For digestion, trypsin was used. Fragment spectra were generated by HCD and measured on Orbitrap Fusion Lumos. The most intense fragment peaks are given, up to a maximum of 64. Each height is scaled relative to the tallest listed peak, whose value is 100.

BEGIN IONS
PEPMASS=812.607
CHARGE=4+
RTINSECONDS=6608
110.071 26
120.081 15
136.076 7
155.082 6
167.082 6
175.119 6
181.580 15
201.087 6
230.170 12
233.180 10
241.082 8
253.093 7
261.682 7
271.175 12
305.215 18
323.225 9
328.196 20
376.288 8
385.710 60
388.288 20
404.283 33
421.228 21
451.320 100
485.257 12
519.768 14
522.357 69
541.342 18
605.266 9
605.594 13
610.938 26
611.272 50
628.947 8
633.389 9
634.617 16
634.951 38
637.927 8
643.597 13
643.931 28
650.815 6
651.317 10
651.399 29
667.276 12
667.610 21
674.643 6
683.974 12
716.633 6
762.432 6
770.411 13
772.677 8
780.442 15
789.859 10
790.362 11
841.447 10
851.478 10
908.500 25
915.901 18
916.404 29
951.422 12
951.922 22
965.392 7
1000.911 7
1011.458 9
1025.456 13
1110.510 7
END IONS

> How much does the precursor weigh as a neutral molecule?
3246.399 Da; that is (m/z − 1.00728) times 4.

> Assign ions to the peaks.
m/z 451.320: y1
m/z 522.357: y2
m/z 261.682: y2²⁺
m/z 651.399: y3
m/z 780.442: y4
m/z 851.478: y5
m/z 908.500: y6
m/z 404.283: b1
m/z 541.342: b2
m/z 271.175: b2²⁺
m/z 328.196: b3²⁺
m/z 770.411: b4
m/z 385.710: b4²⁺
m/z 841.447: b5
m/z 421.228: b5²⁺
m/z 485.257: b6²⁺
m/z 633.389: y3-H2O
m/z 762.432: y4-H2O
m/z 519.768: b7-H3PO4²⁺
m/z 650.815: b9-H3PO4²⁺
m/z 376.288: a1
m/z 201.087: internal AE
m/z 253.093: internal DH
m/z 110.071: Imm-H
m/z 120.081: Imm-F
m/z 136.076: Imm-Y
m/z 305.215: whole tag

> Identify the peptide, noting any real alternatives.
* (tmtpro)-VHNDAQS(ph)FDY(ph)DHDAFLGAEEAK(tmtpro) (prob. 90%)

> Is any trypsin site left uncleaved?
Missed cleavages: none.